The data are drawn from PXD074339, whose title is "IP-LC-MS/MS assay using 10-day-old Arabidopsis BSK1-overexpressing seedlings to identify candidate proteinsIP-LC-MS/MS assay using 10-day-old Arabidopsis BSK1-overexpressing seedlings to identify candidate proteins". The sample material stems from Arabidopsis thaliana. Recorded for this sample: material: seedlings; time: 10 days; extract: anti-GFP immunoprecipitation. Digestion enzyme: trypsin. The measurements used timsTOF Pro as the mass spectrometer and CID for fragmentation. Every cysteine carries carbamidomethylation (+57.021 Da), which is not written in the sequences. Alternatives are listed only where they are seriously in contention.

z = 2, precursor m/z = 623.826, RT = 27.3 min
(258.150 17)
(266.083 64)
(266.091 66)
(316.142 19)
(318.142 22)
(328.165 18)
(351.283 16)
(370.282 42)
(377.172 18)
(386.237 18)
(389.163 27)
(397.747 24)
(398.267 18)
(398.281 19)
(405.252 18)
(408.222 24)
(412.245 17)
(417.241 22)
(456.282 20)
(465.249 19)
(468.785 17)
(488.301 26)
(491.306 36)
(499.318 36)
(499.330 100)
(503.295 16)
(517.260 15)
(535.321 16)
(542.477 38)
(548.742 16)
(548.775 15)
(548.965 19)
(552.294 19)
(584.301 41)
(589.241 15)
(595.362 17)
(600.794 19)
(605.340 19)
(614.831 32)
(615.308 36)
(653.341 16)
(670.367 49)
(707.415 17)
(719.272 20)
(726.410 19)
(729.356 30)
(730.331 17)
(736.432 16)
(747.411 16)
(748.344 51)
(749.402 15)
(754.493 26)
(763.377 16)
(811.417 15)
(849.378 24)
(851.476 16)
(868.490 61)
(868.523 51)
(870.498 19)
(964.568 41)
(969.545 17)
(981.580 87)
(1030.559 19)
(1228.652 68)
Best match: KLGVTPGTNLSC
ID confidence: fairly confident, 90%
Lower-ranked matches: none
Mods: only the fixed ones; Theoretical neutral mass: 1245.6387 Da; Cleavages seen: 4 of 11; Residues the ladder does not order: K1-V4, P6-N9, S11-C12
What each peak is:
m/z 266.083: y2
m/z 370.282: a4
m/z 398.281: b4
m/z 499.318: b5
m/z 614.831: precursor-H2O++
m/z 615.308: precursor-NH3++
m/z 730.331: y7-H2O
m/z 736.432: b8-H2O
m/z 748.344: y7
m/z 849.378: y8
m/z 851.476: b9-NH3
m/z 868.490: b9
m/z 964.568: b10-NH3
m/z 981.580: b10